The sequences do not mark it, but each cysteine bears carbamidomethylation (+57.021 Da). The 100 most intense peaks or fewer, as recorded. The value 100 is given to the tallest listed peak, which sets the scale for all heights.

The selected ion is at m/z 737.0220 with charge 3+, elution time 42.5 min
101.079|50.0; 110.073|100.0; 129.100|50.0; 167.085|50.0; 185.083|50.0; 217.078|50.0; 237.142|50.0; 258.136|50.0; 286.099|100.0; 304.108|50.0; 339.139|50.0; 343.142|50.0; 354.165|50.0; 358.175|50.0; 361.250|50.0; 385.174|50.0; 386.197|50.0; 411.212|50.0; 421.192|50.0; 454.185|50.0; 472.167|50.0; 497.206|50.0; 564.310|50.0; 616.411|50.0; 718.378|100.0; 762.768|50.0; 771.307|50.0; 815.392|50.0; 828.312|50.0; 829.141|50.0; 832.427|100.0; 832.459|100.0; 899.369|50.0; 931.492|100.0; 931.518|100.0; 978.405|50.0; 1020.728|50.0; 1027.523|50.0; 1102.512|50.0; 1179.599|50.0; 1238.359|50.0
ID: TDSVSDGPSALTM(ox)VNGGQDLTK [probable]
PTMs: oxidation on M13; Error: +10.2 ppm; Bonds covered: 7 of 21; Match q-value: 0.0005; Protein match: Flagellin (AA973_03590, A0A1A9HAX2); Organism: Helicobacter pylori; Observed mass: 2208.044 Da
Annotated peaks: 217.08 (b2) | 286.10 (b3-H2O) | 304.11 (b3) | 361.25 (y3) | 385.17 (b4-H2O) | 718.38 (y7) | 815.39 (y8-NH3) | 832.43 (y8) | 899.37 (b10-H2O) | 931.49 (y9) | 1179.60 (y11)

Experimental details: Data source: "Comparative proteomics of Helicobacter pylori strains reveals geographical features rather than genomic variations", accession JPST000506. Peptides were produced with trypsin as the protease.